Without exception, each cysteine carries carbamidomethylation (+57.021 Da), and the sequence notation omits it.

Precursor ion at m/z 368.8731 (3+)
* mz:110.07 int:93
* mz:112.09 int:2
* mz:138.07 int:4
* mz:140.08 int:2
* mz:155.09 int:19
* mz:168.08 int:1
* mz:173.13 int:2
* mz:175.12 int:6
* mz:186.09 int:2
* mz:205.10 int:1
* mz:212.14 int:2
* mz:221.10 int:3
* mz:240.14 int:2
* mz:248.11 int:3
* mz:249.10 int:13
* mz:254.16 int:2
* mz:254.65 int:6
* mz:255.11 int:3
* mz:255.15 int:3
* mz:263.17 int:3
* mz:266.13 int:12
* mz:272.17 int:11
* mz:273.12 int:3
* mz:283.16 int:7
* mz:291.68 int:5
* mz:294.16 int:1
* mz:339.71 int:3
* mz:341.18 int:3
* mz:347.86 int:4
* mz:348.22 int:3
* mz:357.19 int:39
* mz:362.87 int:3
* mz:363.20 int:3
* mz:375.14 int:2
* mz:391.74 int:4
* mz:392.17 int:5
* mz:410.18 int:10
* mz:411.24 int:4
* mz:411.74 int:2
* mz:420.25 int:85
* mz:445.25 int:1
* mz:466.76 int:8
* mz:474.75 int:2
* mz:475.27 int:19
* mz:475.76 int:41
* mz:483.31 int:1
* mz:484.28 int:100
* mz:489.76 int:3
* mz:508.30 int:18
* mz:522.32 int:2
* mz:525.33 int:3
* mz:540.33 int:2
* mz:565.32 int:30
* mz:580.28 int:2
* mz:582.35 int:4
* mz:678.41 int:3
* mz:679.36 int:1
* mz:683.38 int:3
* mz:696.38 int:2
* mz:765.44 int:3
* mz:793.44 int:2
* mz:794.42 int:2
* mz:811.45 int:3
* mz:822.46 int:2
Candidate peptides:
  HQGSLGPRPR: 99%
Modified residues: none; Formula: C46H77N19O13; Theoretical neutral mass: 1103.5948 Da; Species: Homo sapiens; Neutral mass: 1103.597 Da; Stretches of unproven order: P7-R8
Identified fragments: 484.28 [y9++], 110.07 [imm. H], 420.25 [y8++], 475.76 [y9-NH3++], 565.32 [y5-NH3], 475.27 [y9-H2O++], 508.30 [y4-NH3], 249.10 [b2-NH3], 266.13 [b2], 272.17 [y2], 410.18 [b4], 283.16 [y5-NH3++], 175.12 [y1], 254.65 [y4-NH3++], 392.17 [b4-H2O], 291.68 [y5++], 582.35 [y5], 391.74 [y7++], 411.24 [y3-NH3], 248.11 [b2-H2O], 678.41 [y6-NH3], 348.22 [y6++], 363.20 [prec-NH3+++], 362.87 [prec-H2O+++], 339.71 [y6-NH3++], 255.15 [y2-NH3], 255.11 [internal QGS-H2O], 273.12 [internal QGS], 263.17 [y4++], 525.33 [y4], 765.44 [y7-NH3], 822.46 [y8-NH3], 186.09 [internal QG], 580.28 [b6], 254.16 [y2-H2O], 112.09 [imm. R-NH3]

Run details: The sample comes from Homo sapiens. Proteins were cut into peptides with trypsin. Fragmentation: HCD.